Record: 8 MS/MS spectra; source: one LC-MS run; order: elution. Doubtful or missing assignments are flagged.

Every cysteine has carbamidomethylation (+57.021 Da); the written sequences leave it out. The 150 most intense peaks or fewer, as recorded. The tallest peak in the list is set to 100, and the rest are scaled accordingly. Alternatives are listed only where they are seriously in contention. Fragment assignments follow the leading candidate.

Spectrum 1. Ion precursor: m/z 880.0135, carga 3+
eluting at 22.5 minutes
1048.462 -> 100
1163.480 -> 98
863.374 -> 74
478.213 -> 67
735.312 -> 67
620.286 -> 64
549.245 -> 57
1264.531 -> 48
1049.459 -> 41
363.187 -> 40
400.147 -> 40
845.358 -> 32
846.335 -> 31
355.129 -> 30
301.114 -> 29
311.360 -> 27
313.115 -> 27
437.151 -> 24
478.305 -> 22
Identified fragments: 363.187 is y3 | 478.213 is y4 | 549.245 is y5 | 620.286 is y6 | 735.312 is y7 | 863.374 is y8 | 1048.462 is y10 | 1163.480 is y11 | 1264.531 is y12 | 845.358 is y8-H2O | 846.335 is y8-NH3 | 313.115 is b4-H2O | 400.147 is b5-H2O | 301.114 is int(DGQ) | 1049.459 is y10 M+1
ID: ESGGSSGSSSSDSSSSTDGQQDAADSEK via the M+1 peak
Match confidence: 90%

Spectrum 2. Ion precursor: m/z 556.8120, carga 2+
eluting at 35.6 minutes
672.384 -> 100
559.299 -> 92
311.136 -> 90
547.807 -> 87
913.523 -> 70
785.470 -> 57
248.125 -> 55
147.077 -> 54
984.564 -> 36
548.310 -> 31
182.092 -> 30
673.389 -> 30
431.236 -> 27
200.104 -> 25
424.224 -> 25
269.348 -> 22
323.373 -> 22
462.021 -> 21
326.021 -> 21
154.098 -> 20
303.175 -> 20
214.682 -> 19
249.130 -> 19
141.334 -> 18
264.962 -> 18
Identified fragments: 303.175 is y2 | 431.236 is y3 | 559.299 is y4 | 672.384 is y5 | 785.470 is y6 | 913.523 is y7 | 984.564 is y8 | 200.104 is b2 | 182.092 is b2-H2O | 311.136 is b3-NH3 | 424.224 is b4-NH3 | 547.807 is parent-H2O^2 | 548.310 is parent-H2O^2 M+1 | 673.389 is y5 M+1
ID: QAQLLQQQR
Match confidence: 99%

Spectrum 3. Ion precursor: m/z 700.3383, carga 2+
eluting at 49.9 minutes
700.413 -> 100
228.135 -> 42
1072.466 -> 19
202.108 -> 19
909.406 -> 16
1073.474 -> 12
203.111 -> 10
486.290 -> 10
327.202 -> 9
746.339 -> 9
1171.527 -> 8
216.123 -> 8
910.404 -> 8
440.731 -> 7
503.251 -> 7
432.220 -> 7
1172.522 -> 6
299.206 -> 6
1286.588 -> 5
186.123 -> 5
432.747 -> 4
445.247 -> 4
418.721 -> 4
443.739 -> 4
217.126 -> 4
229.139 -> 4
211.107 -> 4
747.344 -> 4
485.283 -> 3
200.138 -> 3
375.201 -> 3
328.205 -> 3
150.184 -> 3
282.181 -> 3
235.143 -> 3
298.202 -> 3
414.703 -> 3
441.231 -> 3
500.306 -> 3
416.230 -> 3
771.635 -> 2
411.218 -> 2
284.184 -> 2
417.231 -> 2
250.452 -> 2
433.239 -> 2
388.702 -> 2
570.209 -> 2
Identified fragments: 375.201 is y3 | 432.220 is y4 | 503.251 is y5 | 746.339 is y7 | 909.406 is y8 | 1072.466 is y9 | 1171.527 is y10 | 228.135 is b2 | 327.202 is b3 | 211.107 is b2-NH3 | 200.138 is a2 | 299.206 is a3 | 229.139 is b2 M+1 | 328.205 is b3 M+1 | 747.344 is y7 M+1 | 910.404 is y8 M+1 | 1073.474 is y9 M+1 | 1172.522 is y10 M+1
ID: INVYYNEAGNNK via the M+1 peak
Match confidence: 99%

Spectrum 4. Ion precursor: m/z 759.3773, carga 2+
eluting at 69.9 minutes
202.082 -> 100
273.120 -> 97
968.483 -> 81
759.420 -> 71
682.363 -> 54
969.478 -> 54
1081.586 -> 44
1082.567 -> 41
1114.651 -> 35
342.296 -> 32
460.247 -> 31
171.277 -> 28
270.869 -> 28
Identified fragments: 682.363 is y5 | 968.483 is y8 | 1081.586 is y9 | 202.082 is b2 | 273.120 is b3 | 969.478 is y8 M+1
ID: NSAYLAQSPQFYK via the M+1 peak
Match confidence: 90%

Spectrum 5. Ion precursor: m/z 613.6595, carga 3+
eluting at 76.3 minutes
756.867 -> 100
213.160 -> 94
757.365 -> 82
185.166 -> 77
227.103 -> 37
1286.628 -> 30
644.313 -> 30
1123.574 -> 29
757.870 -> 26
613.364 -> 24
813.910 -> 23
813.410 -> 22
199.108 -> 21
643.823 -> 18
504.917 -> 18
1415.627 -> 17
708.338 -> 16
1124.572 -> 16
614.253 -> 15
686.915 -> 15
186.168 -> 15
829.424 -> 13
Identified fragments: 1123.574 is y10 | 1286.628 is y11 | 643.823 is y11^2 | 708.338 is y12^2 | 756.867 is y13^2 | 504.917 is y13^3 | 813.410 is y14^2 | 213.160 is b2 | 185.166 is a2 | 199.108 is int(PE-CO) | 227.103 is int(PE) | 186.168 is a2 M+1 | 757.365 is y13^2 M+1 | 757.870 is y13^2 M+2 | 813.910 is y14^2 M+1 | 1124.572 is y10 M+1
ID: VLLPEYGGTKVEFEEK via the M+1 peak
Match confidence: 90%

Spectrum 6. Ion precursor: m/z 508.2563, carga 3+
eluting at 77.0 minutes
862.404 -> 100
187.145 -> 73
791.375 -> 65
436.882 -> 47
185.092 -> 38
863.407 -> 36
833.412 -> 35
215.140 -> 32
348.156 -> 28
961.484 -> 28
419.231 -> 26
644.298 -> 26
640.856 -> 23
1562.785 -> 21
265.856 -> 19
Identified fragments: 644.298 is y6 | 791.375 is y7 | 862.404 is y8 | 961.484 is y9 | 436.882 is y12^3 | 215.140 is b2 | 187.145 is a2 | 185.092 is int(PS) | 348.156 is int(PSY) | 863.407 is y8 M+1
ID: ITPSYVAFT[Dehydrated]AEGER
Match confidence: 20%
Not ruled out: ITPSYVAFTAEGE[Dehydrated]R 10%; ITPSYVAFTAE[Dehydrated]GER 10%

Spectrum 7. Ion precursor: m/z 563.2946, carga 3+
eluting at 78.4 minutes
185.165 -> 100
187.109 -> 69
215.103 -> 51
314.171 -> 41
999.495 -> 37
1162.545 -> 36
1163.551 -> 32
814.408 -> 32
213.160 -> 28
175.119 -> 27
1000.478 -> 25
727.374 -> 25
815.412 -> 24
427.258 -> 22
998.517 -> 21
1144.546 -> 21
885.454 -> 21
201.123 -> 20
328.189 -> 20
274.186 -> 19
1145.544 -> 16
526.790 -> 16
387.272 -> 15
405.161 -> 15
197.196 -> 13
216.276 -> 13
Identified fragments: 175.119 is y1 | 274.186 is y2 | 387.272 is y3 | 727.374 is y6 | 814.408 is y7 | 885.454 is y8 | 999.495 is y9 | 1162.545 is y10 | 213.160 is b2 | 328.189 is b3 | 427.258 is b4 | 1144.546 is y10-H2O | 185.165 is a2 | 187.109 is int(VD-CO) | 215.103 is int(VD) | 314.171 is int(VDV) | 815.412 is y7 M+1 | 1145.544 is y10-H2O M+1 | 1163.551 is y10 M+1
ID: IVDVVYNASN[Ammonia-loss]NELVR
Match confidence: 35%
Not ruled out: IVDVVYNASNN[Ammonia-loss]ELVR 35%

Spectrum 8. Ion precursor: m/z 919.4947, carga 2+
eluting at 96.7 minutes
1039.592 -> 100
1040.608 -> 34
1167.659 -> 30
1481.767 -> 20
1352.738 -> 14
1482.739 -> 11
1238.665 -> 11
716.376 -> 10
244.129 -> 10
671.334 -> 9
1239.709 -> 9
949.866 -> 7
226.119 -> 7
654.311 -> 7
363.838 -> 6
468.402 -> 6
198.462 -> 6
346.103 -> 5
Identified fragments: 716.376 is y6 | 1039.592 is y9 | 1167.659 is y10 | 1238.665 is y11 | 1352.738 is y12 | 1481.767 is y13 | 244.129 is b3 | 671.334 is b7 | 226.119 is b3-H2O | 654.311 is b7-NH3
ID: AATIENAQPILQIDNAR
Match confidence: 90%

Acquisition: Species in the dataset: Ramazzottius varieornatus and Hypsibius exemplaris. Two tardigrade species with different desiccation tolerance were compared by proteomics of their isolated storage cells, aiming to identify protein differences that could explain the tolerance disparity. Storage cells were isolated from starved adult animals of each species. Recorded for this sample: material: storage cells; treatment: starved 48 h. The sample was digested using trypsin. The fragmentation method was HCD, and the measurements were made on Orbitrap Exploris 480.